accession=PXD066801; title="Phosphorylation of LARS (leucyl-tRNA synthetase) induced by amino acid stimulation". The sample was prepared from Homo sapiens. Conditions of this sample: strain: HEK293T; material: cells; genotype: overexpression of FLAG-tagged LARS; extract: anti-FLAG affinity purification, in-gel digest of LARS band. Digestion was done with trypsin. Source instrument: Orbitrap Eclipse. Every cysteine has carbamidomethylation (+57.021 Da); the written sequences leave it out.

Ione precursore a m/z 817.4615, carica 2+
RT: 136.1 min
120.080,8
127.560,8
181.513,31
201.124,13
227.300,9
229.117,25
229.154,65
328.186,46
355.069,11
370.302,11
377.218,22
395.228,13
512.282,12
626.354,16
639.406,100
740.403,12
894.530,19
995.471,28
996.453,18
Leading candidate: DIVINANPASPPLSLL (confidence 0.90)
Modified residues: none; Elemental formula: C74H124N18O23; Error: -0.1 ppm; Bonds covered: 5 of 15; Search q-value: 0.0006; Protein: Aminoacyl tRNA synthase complex-interacting multifunctional protein 2 (AIMP2, Q13155); Residues: 121-136; Protein's organism: Homo sapiens; Measured neutral mass: 1632.908 Da; Order not shown by the fragments: D1-I2, I4-A6, P8-S10, P11-L16
Fragment ions:
201.124,a2
229.117,b2
328.186,b3
395.228,internal-SPPL
626.354,b6
639.406,y6
740.403,b7
894.530,y9